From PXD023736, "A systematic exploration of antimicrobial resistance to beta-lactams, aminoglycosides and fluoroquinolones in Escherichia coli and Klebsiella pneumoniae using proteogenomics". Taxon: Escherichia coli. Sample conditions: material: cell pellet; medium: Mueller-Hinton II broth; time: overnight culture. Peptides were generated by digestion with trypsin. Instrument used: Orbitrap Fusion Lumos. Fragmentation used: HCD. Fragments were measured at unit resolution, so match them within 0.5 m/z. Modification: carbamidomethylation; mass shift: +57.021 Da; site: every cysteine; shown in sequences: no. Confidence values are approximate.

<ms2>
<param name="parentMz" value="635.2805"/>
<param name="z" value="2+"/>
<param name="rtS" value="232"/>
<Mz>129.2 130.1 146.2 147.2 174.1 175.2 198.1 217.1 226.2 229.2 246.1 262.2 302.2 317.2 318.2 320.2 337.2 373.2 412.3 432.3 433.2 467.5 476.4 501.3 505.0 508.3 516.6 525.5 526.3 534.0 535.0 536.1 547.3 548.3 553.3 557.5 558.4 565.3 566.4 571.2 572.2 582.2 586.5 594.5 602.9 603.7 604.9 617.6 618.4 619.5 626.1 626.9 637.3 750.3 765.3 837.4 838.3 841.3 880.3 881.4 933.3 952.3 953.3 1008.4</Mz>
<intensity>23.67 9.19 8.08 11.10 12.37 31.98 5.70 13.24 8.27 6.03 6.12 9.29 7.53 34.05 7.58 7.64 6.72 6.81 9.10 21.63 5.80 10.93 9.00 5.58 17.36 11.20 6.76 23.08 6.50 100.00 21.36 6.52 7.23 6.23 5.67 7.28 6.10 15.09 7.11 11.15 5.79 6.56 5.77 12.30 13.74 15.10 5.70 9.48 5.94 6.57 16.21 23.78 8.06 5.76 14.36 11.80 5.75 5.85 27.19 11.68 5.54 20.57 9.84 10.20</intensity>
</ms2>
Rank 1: M(ox)NKDEAGGNW(kyn)K
Reliability: 90%
Lower-ranked matches: none in contention
Mods: oxidation on M1 and oxidation to kynurenine on W10
Chemical formula: C51H80N16O20S
Theoretical neutral mass: 1268.5456 Da
Intensity explained: 26%
Bond coverage: 7 of 10
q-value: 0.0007
Order not shown by the fragments: M1-N2, E5-A6, G8-N9
Explained peaks: 147.2 is y1, 337.2 is y2, 508.3 is y4, 565.3 is y5, 765.3 is y7, 880.3 is y8, 1008.4 is y9, 505.0 is y9(2+), 262.2 is b2, 933.3 is b9, 129.2 is y1-18, 320.2 is y2-17, 547.3 is y5-18, 373.2 is b3-17, 626.1 is precursor-18(2+), 566.4 is y5 iso1, 881.4 is y8 iso1